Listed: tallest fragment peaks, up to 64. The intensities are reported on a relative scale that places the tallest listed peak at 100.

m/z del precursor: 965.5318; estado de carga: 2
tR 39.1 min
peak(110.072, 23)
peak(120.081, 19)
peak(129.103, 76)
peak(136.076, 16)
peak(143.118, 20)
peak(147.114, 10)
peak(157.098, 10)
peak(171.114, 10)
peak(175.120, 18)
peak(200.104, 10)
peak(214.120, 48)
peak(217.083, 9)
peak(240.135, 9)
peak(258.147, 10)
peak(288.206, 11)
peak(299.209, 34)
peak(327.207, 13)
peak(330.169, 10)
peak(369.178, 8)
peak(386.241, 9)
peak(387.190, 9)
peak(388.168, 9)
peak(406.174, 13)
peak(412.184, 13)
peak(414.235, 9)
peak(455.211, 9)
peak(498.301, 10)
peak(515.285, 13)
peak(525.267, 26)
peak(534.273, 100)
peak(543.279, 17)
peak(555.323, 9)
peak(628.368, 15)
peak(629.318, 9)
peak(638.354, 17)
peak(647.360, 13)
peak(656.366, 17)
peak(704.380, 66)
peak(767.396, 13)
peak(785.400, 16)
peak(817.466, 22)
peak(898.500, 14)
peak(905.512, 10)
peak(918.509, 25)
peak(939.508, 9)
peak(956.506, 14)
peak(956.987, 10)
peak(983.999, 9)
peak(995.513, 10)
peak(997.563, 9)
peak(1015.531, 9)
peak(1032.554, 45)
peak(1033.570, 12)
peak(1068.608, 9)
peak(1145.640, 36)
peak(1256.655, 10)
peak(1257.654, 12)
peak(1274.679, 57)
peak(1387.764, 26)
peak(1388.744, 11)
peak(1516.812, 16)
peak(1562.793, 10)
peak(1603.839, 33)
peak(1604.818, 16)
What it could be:
1. GVGLSEIELNTLGIKQAGM | 90%
Modified residues: none; Explained intensity: 79%; Protein: Archaeal glutamate synthase [NADPH] (gltB, Q6M137); Protein positions: 492-510; Species: Methanococcus maripaludis; Neutral mass: 1929.049 Da; Order not shown by the fragments: G1-V2, Q16-M19
Assignments: {"y(4)": 406.174, "y(5)": 534.273, "y(6)": 647.360, "y(7)": 704.380, "y(8)": 817.466, "y(9)": 918.509, "y(10)": 1032.554, "y(11)": 1145.640, "y(12)": 1274.679, "y(13)": 1387.764, "y(14)": 1516.812, "y(15)": 1603.839, "b(2)": 157.098, "b(3)": 214.120, "b(4)": 327.207, "b(5)": 414.235, "b(6)": 543.279, "b(7)": 656.366, "b(8)": 785.400, "b(9)": 898.500, "y(4)-18": 388.168, "y(10)-17": 1015.531, "y(12)-18": 1256.655, "y(12)-17": 1257.654, "b(6)-18": 525.267, "b(7)-18": 638.354, "b(8)-18": 767.396, "b(10)-17": 995.513, "a(2)": 129.103, "a(4)": 299.209, "a(5)": 386.241, "a(6)": 515.285, "a(7)": 628.368, "prec-18(2+)": 956.506, "GL-28 internal": 143.118, "GL internal": 171.114, "QA internal": 200.104, "SE internal": 217.083, "GLS-18 internal": 240.135, "GLS internal": 258.147, "LSE internal": 330.169, "GLSE internal": 387.190}

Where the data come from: Species in the dataset: Nitratidesulfovibrio vulgaris str. Hildenborough and Methanococcus maripaludis S2. Sample details: material: whole cells; medium: CCMA medium, anaerobic, 37 °C; time: stationary phase. The peptides come from proteins digested with trypsin. Acquisition details: instrument Orbitrap Exploris 480, fragmentation HCD.